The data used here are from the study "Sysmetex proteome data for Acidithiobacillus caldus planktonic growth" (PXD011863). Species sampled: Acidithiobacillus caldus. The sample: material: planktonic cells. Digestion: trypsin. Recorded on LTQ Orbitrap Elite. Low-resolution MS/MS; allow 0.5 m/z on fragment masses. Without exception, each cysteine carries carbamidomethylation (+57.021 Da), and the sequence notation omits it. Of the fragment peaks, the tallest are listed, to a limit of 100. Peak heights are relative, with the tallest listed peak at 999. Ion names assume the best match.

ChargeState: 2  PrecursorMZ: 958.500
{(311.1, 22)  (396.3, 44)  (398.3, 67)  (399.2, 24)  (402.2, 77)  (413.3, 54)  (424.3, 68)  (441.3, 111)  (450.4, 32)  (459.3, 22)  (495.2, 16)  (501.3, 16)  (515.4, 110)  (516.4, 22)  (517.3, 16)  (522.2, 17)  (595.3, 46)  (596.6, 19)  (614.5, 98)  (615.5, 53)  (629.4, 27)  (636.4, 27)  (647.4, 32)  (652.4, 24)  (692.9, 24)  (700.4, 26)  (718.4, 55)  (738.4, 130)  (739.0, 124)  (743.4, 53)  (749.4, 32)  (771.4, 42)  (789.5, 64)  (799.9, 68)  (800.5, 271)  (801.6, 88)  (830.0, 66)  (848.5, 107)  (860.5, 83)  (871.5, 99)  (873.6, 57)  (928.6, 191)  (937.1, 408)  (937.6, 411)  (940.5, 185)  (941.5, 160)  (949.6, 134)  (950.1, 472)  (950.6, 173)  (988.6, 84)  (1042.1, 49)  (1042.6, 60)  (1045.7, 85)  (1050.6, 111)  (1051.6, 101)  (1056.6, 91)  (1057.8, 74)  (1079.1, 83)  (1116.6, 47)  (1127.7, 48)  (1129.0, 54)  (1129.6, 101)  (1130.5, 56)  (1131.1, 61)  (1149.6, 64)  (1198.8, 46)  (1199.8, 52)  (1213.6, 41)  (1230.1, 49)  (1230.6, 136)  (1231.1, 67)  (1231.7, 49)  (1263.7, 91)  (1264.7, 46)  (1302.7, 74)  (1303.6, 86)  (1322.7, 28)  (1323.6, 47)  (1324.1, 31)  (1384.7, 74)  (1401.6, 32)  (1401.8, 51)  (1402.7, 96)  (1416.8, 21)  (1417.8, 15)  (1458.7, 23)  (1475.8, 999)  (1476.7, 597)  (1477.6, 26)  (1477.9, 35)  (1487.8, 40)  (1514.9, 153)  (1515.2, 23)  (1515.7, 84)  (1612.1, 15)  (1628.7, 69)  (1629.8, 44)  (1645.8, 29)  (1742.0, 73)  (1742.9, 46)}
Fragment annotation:
402.2  y3 +NLR
515.4  y4 +L
614.5  y5 +V
743.4  y6 +E
800.5  y7 +G
871.5  y8 +A
928.6  y9 +G
1056.6  y10 +Q
1127.7  y11 +A
1198.8  y12 +A
1416.8  y14 +FA
1487.8  y15 +A
647.4  b7
718.4  b8 +A
789.5  b9 +A
860.5  b10 +A
988.6  b11 +Q
1045.7  b12 +G
1116.6  b13 +A
1302.7  b15 +GE
1401.8  b16 +V
1514.9  b17 +L
1628.7  b18 +N
1742.0  b19 +L
629.4  b7-H2O
700.4  b8-H2O
771.4  b9-H2O
1384.7  b16-NH3
949.6  parent-H2O++
516.4  y4 iso1
615.5  y5 iso1
801.6  y7 iso1
1057.8  y10 iso1
1417.8  y14 iso1
1629.8  b18 iso1
1742.9  b19 iso1
Shortlist:
1. SAQAAAFAAAQGAGEVLNLR, near certain, 99%
Chemical formula: C82H134N26O27
Calculated monoisotopic mass: 1914.9912 Da
Share of listed intensity explained: 29%
Bonds covered: 15 of 19
Observed mass: 1914.985 Da